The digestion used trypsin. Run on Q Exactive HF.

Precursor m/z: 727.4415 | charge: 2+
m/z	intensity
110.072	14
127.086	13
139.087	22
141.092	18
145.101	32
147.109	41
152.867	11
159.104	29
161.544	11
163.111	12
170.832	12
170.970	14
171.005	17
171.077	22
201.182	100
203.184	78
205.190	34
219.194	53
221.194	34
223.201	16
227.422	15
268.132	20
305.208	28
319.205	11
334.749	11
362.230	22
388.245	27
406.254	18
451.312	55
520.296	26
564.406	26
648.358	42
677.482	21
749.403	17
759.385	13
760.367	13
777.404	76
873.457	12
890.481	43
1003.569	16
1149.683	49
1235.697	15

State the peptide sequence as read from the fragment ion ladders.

The uncharged mass of the precursor at m/z 727.4415 (2+) is 1452.868 Da.

y series, reading in from the C-terminus, initial value water plus a proton (19.018):
y1 451.312: +432.294 = K(+304.21)
y2 564.406: +113.094 = L/I
y3 677.482: +113.076 = L/I
Beyond the last y ion, up to the whole peptide (MH+): 776.39 = an unassigned stretch

b ladder from the N-terminus, baseline proton = 1.007:
b1 406.254: +405.247 = T with the terminal +304.21
b2 520.296: +114.042 = N
b3 648.358: +128.062 = Q
b4 777.404: +129.046 = E
b5 890.481: +113.077 = L/I
b6 1003.569: +113.088 = L/I
Gap from the last b ion to MH+ - H2O: 432.30 = K(+304.21)

Assigned peptide (+304.21)-TNQEILK(+304.21), theoretical mass 1452.876 Da. The steps do not tell L from I, so the letters chosen there are not shown by the ladders.

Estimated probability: 0.98
Peak identities:
406.25	b1
451.31	y1
520.30	b2
564.41	y2
648.36	b3
677.48	y3
749.40	a4
759.39	b4-H2O
760.37	b4-NH3
777.40	b4
873.46	b5-NH3
890.48	b5
1003.57	b6